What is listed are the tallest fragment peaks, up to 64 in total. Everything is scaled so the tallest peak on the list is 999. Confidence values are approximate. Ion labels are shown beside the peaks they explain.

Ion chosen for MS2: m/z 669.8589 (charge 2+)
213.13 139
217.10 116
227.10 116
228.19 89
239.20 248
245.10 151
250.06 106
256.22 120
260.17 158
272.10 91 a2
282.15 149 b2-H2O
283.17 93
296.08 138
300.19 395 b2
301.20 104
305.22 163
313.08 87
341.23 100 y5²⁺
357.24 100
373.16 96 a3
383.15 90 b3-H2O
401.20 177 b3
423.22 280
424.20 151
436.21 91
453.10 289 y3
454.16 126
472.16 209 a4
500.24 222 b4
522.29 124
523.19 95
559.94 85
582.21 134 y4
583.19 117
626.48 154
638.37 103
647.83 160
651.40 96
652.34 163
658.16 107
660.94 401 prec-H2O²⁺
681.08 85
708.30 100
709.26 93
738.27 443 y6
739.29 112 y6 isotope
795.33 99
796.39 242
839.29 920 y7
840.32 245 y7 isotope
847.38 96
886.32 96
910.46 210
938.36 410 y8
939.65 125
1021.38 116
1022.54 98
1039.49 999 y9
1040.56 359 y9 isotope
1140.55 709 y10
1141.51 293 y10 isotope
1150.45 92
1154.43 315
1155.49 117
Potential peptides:
- K[Butyryl]TTVTGVEMFR (90%)
Modified residues: butyrylation on K1
Formula: C59H99N15O18S
Error: +1.4 ppm
Explained intensity: 55%
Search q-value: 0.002
Protein match: Elongation factor Tu (tuf, P33166)
Location: 255-265
Organism: Bacillus subtilis
Measured neutral mass: 1337.703 Da

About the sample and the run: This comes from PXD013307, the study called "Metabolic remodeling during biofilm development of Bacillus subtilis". The sample analysed here came from Bacillus subtilis subsp. subtilis NCIB 3610 = ATCC 6051 = DSM 10. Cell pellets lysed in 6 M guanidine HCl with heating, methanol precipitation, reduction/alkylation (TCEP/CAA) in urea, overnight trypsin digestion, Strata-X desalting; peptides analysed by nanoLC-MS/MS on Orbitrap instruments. Conditions of this sample: strain: NCIB 3610; material: pellicle biofilm cells; time: 28 h. Proteins were digested with trypsin. Frag. method: HCD. Low-resolution MS/MS; allow 0.5 m/z on fragment masses.